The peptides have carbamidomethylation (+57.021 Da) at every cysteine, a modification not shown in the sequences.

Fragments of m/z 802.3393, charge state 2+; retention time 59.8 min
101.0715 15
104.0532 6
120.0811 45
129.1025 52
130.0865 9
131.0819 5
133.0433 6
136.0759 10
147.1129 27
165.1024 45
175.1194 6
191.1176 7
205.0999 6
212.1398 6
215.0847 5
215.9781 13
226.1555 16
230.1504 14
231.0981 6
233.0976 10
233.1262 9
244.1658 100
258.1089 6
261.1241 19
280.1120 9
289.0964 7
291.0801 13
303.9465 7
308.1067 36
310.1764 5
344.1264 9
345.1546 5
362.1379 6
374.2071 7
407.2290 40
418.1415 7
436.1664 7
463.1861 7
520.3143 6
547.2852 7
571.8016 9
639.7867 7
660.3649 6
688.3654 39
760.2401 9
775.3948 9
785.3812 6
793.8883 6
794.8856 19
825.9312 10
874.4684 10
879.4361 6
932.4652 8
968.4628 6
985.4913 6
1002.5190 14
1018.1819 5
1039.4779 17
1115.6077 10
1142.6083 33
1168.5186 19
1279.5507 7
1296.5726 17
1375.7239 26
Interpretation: FCQECNNMLYPK
Chance of being right: 99%
Chemical formula: C68H102N18O21S3
Theoretical neutral mass: 1602.6629 Da
Precursor error: +0.7 ppm
Explained intensity: 51%
Bonds covered: 8 of 11
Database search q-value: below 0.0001
Source protein: DNA-directed RNA polymerase II subunit RPB9 (Polr2i, P60898)
Neutral mass: 1602.664 Da
Fragment assignments: [(101.0715, "imm(Q)"), (104.0532, "imm(M)"), (120.0811, "imm(F)"), (129.1025, "y1-H2O"), (130.0865, "y1-NH3"), (133.0433, "imm(C(cam))"), (136.0759, "imm(Y)"), (147.1129, "y1"), (226.1555, "y2-H2O"), (244.1658, "y2"), (280.1120, "a2"), (308.1067, "b2"), (374.2071, "internal LYP"), (407.2290, "y3"), (418.1415, "internal CQE"), (436.1664, "b3"), (520.3143, "y4"), (639.7867, "y10-H2O++"), (879.4361, "y7"), (1039.4779, "y8"), (1168.5186, "y9"), (1279.5507, "y10-NH3"), (1296.5726, "y10")]
Likely co-fragmented peptide: TKPYIQVDIGGGQTK, charge 2, m/z 802.94; its peaks: b2 230.1504, y6 547.2852, y7 660.3649, y8 775.3948, y9 874.4684, y10 1002.5190, b10 1115.6077, y13 1375.7239

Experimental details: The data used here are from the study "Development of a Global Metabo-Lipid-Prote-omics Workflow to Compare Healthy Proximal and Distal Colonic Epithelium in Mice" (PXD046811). This sample is of Mus musculus origin. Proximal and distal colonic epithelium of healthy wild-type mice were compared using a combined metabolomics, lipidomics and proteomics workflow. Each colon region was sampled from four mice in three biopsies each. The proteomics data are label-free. Sample conditions: genotype: wild type; health: healthy. Proteolysis: trypsin. Instrument: Q Exactive HF-X, HCD.